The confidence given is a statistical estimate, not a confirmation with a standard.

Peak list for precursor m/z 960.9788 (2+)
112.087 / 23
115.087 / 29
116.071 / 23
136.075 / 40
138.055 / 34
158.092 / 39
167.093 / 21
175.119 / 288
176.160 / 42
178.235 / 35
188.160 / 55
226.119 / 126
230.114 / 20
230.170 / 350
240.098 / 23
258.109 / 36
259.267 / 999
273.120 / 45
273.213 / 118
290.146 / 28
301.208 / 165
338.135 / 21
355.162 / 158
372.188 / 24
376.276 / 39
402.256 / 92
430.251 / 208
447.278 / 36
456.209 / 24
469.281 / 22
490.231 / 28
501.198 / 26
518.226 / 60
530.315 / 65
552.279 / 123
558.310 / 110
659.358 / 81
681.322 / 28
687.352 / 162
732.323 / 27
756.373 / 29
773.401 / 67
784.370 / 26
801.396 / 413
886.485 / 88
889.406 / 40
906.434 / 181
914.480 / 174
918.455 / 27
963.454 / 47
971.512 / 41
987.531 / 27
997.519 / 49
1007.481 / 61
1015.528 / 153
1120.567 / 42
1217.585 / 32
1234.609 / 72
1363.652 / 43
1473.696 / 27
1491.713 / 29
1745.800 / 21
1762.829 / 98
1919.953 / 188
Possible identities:
  (+229.16)-AEQENITPQEYVDR, near certain, 99%
Elemental formula: C79[13C]4H130N21[15N]O30 | Calculated monoisotopic mass: 1919.9428 Da | Precursor error: +0.1 ppm | Matched intensity: 69% | Bond coverage: 11 of 13 | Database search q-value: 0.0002 | Protein: Methionine--tRNA ligase (metG, P37465) | Location: 63-76 | Precursor neutral mass: 1919.943 Da | Residues the ladder does not order: P8-Q9, Y11-V12
Explained peaks: 175.119 [y1] | 290.146 [y2] | 552.279 [y4] | 681.322 [y5] | 906.434 [y7] | 1007.481 [y8] | 1120.567 [y9] | 1234.609 [y10] | 1363.652 [y11] | 1491.713 [y12] | 301.208 [b1] | 430.251 [b2] | 558.310 [b3] | 687.352 [b4] | 801.396 [b5] | 914.480 [b6] | 1015.528 [b7] | 158.092 [y1-NH3] | 273.120 [y2-NH3] | 372.188 [y3-NH3] | 889.406 [y7-NH3] | 1217.585 [y10-NH3] | 1473.696 [y12-H2O] | 784.370 [b5-NH3] | 997.519 [b7-H2O] | 273.213 [a1] | 402.256 [a2] | 530.315 [a3] | 659.358 [a4] | 773.401 [a5] | 886.485 [a6] | 987.531 [a7] | 226.119 [int. PQ] | 230.114 [int. EQ-CO] | 240.098 [int. EQ-H2O] | 258.109 [int. EQ] | 355.162 [int. PQE] | 456.209 [int. TPQE] | 501.198 [int. EQEN] | 518.226 [int. PQEY] | 732.323 [int. PQEYVD] | 112.087 [Imm-R-NH3] | 136.075 [Imm-Y] | 230.170 [tag ion]

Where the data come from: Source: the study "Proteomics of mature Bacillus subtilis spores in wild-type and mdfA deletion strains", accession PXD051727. Material from Bacillus subtilis PY79 was analysed. Peptides were produced with trypsin as the protease. Measurements were performed with Orbitrap Fusion as the instrument.